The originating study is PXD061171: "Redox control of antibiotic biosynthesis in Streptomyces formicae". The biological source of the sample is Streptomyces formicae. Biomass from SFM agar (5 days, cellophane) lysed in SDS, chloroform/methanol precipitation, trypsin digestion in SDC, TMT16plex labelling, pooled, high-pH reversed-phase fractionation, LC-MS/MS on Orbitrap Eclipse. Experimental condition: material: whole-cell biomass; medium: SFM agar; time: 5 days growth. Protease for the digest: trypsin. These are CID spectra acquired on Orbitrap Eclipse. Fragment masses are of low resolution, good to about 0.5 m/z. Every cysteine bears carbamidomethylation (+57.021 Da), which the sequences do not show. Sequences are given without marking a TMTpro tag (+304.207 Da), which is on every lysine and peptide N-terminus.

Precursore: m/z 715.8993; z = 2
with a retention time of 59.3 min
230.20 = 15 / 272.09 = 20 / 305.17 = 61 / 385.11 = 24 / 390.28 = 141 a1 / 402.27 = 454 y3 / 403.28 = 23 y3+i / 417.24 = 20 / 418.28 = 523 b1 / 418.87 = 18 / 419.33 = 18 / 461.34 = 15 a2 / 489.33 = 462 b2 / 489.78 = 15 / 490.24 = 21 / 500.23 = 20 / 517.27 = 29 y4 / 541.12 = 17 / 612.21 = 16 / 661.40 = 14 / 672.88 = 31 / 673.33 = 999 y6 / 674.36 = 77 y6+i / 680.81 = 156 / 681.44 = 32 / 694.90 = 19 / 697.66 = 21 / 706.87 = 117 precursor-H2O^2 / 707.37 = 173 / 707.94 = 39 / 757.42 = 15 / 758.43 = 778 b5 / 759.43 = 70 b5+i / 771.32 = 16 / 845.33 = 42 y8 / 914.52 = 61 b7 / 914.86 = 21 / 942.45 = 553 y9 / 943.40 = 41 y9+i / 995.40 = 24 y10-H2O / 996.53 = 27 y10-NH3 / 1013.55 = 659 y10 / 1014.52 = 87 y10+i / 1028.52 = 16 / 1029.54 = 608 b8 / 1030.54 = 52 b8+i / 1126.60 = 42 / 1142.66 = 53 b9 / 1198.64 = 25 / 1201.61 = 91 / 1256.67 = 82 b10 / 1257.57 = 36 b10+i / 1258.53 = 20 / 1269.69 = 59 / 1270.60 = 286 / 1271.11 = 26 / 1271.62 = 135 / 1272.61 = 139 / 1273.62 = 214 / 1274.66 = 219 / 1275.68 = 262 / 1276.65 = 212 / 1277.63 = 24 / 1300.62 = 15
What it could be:
- IAPGDGVDLNR | 0.99
Mods: only the fixed ones | Monoisotopic mass: 1429.7850 Da | Mass error: -0.7 ppm | Bonds covered: 8 of 10 | From protein: Zinc carboxypeptidase (KY5_1872c, A0A291Q522) | Protein positions: 257-267